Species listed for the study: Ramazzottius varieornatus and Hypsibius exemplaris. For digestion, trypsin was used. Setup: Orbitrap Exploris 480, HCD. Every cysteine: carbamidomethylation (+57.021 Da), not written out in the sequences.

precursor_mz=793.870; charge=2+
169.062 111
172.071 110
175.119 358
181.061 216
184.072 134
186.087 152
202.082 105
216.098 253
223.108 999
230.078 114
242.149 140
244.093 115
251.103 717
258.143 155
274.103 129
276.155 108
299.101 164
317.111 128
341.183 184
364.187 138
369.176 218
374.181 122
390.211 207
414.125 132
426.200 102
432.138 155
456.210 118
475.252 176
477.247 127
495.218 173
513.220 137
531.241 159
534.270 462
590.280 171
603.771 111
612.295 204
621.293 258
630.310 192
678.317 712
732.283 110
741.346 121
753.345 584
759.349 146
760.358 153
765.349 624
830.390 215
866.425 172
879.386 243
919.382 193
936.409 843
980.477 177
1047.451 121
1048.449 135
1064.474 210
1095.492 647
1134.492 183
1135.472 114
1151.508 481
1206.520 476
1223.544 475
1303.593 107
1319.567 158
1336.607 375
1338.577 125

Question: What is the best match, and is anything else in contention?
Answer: {"SYIQDNLYDQAEK": "secure"}

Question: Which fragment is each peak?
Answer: 223.108 (a2); 251.103 (b2); 258.143 (y2-H2O); 276.155 (y2); 364.187 (b3); 475.252 (y4); 590.280 (y5); 603.771 (y10-NH3++); 741.346 (y12-H2O++); 753.345 (y6); 866.425 (y7); 980.477 (y8); 1095.492 (y9); 1206.520 (y10-NH3); 1223.544 (y10)

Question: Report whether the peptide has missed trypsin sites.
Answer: No site was missed.

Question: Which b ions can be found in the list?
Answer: b2 and b3.